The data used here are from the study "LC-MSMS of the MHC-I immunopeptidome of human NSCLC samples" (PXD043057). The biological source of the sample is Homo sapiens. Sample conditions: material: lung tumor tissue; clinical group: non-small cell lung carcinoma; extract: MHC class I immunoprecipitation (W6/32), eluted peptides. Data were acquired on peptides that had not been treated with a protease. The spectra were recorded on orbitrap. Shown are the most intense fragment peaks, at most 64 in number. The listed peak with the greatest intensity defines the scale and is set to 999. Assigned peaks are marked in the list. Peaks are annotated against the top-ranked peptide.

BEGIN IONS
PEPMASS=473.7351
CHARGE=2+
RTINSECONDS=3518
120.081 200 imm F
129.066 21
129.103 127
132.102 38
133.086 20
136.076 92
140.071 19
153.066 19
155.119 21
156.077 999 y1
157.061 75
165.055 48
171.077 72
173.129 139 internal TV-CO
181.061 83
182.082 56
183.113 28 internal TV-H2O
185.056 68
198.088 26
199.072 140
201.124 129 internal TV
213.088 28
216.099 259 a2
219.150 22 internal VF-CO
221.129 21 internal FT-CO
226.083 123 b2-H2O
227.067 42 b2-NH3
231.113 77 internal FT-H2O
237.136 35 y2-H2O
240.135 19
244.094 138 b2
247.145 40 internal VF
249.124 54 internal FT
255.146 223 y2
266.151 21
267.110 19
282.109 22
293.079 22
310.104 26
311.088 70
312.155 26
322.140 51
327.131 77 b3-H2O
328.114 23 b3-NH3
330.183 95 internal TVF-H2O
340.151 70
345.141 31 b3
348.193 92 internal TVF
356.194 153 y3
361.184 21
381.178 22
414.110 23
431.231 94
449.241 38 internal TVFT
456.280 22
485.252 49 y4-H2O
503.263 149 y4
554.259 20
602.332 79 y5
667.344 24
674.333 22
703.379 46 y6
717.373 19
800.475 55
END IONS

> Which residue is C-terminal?
H (histidine).

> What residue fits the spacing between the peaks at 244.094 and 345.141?
The residue mass of threonine (T) is 101.048, which matches the gap of 101.047.

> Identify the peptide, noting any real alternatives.
1. NETVFTVH: 0.99